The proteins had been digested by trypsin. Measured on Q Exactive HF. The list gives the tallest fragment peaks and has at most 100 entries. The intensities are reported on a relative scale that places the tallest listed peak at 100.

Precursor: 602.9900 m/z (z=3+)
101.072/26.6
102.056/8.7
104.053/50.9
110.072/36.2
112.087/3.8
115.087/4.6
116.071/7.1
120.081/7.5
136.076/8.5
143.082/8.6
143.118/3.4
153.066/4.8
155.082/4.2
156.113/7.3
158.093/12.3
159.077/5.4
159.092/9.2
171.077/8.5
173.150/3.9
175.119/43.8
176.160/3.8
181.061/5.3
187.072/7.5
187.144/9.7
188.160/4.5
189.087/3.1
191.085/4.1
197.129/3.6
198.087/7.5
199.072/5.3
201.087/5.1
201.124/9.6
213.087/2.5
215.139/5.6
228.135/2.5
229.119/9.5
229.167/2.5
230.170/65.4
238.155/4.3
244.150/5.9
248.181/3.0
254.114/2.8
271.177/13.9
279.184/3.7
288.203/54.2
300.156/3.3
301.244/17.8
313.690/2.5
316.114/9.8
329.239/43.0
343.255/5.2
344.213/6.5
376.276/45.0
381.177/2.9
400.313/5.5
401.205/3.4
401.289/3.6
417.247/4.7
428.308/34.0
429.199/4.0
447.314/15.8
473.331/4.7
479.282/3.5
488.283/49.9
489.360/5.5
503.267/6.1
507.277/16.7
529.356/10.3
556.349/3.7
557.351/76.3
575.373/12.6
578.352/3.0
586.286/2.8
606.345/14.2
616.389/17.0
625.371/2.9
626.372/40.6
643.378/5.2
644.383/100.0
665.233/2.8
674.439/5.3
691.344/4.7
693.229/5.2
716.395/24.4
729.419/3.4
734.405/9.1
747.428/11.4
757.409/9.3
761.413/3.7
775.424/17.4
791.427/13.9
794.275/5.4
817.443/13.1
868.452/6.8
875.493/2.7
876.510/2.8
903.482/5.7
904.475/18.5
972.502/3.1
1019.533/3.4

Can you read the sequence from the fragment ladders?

The precursor, m/z 602.9900 with charge state 3+, has neutral mass 1805.948 Da.

Start at 19.018 (water plus a proton) and follow the y series from the C-terminus:
y1 175.119: +156.101 = R
y2 288.203: +113.084 = L/I
y3 417.247: +129.044 = E
y4 488.283: +71.036 = A
y6 716.395: +228.112 = perhaps D + L/I, or E + V, or M + P (order unknown)
y7 817.443: +101.048 = T
y8 904.475: +87.032 = S
Gap from the last y ion to MH+: 902.48 = a gap, left open

With a proton (1.007) as the starting point, the b ladder from the N-terminus reads:
b1 329.239: +328.232 = V with the terminal +229.16
b2 428.308: +99.069 = V
b3 557.351: +129.043 = E
b4 644.383: +87.032 = S
b5 775.424: +131.041 = M
b6 903.482: +128.058 = Q

Result: [TMT6plex]-VVESMQST<228.112>AELR, incomplete where a mass is shown. Mass does not tell L from I, so L stands for either.

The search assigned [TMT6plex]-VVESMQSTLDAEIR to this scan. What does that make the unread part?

The gap of 228.112 is LD, calculated 228.111.
Its calculated mass is 1805.940 Da, and the precursor gives 1805.948.

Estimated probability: 0.99
Fragment ions: 175.119 = y1 | 288.203 = y2 | 417.247 = y3 | 488.283 = y4 | 716.395 = y6 | 817.443 = y7 | 904.475 = y8 | 329.239 = b1 | 428.308 = b2 | 557.351 = b3 | 644.383 = b4 | 775.424 = b5 | 903.482 = b6 | 158.093 = y1-NH3 | 271.177 = y2-NH3 | 586.286 = y5-NH3 | 626.372 = b4-H2O | 757.409 = b5-H2O | 972.502 = b7-H2O | 301.244 = a1 | 400.313 = a2 | 529.356 = a3 | 616.389 = a4 | 747.428 = a5 | 875.493 = a6 | 159.077 = int(DA-CO) | 171.077 = int(ST-H2O) | 187.072 = int(DA) | 187.144 = int(TL-CO) | 189.087 = int(ST) | 197.129 = int(TL-H2O) | 201.087 = int(AE) | 201.124 = int(VE-CO) | 215.139 = int(TL) | 229.119 = int(VE) | 300.156 = int(LDA) | 316.114 = int(DAE) | 401.205 = int(TLDA) | 429.199 = int(LDAE) | 101.072 = immonium Q | 102.056 = immonium E | 104.053 = immonium M | 112.087 = immonium R-NH3 | 230.170 = cleaved tag
Another precursor seems to contribute: [TMT6plex]-NYVQGINLVQAK[TMT6plex], charge 3, m/z 602.36; its peaks: 376.276 = y1 | 447.314 = y2 | 507.277 = b2 | 575.373 = y3 | 606.345 = b3 | 674.439 = y4 | 734.405 = b4 | 791.427 = b5